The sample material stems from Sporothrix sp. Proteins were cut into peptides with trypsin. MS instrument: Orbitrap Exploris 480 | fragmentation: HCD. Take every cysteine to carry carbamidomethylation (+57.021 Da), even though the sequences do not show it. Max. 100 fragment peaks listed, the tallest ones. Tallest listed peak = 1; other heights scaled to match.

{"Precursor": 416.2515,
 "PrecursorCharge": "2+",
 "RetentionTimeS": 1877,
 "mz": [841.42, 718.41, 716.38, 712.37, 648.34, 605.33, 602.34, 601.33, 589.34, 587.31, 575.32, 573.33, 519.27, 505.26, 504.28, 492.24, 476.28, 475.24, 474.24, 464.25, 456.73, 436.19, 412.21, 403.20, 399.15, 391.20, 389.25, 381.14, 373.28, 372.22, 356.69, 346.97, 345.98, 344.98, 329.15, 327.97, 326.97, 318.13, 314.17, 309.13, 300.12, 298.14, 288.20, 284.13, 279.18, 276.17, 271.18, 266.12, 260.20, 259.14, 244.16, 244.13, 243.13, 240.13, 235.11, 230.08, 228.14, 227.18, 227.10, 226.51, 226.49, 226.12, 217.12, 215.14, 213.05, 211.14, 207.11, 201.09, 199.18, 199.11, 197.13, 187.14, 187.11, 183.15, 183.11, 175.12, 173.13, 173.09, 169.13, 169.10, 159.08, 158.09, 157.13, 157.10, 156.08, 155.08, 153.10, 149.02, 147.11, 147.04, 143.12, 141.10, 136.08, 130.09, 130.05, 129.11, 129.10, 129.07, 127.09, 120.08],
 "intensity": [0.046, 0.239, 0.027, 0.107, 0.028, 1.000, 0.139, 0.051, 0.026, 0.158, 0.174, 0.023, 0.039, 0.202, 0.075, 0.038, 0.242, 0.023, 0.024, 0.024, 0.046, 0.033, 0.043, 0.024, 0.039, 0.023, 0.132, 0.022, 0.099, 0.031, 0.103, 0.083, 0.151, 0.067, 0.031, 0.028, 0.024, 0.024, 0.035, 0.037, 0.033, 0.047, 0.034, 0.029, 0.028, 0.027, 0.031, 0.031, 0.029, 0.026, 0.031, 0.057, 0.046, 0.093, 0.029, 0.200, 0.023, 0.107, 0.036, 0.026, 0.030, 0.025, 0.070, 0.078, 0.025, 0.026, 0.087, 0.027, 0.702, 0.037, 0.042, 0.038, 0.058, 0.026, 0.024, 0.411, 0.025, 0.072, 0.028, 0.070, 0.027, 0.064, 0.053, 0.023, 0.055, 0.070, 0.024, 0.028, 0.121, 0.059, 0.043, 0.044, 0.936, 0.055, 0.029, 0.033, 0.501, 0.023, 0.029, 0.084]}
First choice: LIESTLR (prob. 99%)
Calculated mass: 830.4862 Da
Error: +2.7 ppm
Intensity explained: 36%
Precursor neutral mass: 830.488 Da
Order not shown by the fragments: none
Ion assignments:
* 129.11 = immonium R
* 158.09 = y(1)-17
* 175.12 = y(1)
* 199.18 = a(2)
* 227.18 = b(2)
* 271.18 = y(2)-17
* 288.20 = y(2)
* 300.12 = internal EST-18
* 318.13 = internal EST
* 372.22 = y(3)-17
* 389.25 = y(3)
* 476.28 = y(4)
* 587.31 = y(5)-18
* 605.33 = y(5)
* 718.41 = y(6)